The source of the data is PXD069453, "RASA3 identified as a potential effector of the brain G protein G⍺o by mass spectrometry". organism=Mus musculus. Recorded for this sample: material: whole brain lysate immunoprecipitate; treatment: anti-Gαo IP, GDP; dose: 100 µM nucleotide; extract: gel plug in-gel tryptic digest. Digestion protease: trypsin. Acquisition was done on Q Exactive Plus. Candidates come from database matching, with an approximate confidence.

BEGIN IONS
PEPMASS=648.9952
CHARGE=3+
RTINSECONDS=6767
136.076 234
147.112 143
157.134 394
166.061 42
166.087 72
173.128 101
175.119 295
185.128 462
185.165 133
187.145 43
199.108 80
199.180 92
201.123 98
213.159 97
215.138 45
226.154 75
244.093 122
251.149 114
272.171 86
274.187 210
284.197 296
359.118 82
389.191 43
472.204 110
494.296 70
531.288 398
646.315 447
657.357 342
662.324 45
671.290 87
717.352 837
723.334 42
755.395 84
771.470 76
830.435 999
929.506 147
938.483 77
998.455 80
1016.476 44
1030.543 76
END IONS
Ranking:
#1 ALVLDQDC[Carbamidomethyl]TVLADQEVR, confident, 99%
Elemental formula: C81H137N23O30S
Calculated mass: 1943.9622 Da
Backbone bonds with an ion: 11 of 16
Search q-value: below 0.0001
From protein: Regulator of G-protein signaling 14 (Rgs14, P97492)
Protein positions: 354-370
Assigned peaks:
y7: 830.435
y6: 717.352
b2: 185.128
y5: 646.315
y4: 531.288
a2: 157.134
b3: 284.197
y1: 175.119
y2: 274.187
y8: 929.506
internal LV-CO: 185.165
internal DQ: 244.093
internal LDQD: 472.204
internal TV-CO: 173.128
internal TV: 201.123
internal LV: 213.159
b7: 755.395
internal DQD: 359.118
b9-H2O: 998.455
y9: 1030.543
b5-H2O: 494.296
b9: 1016.476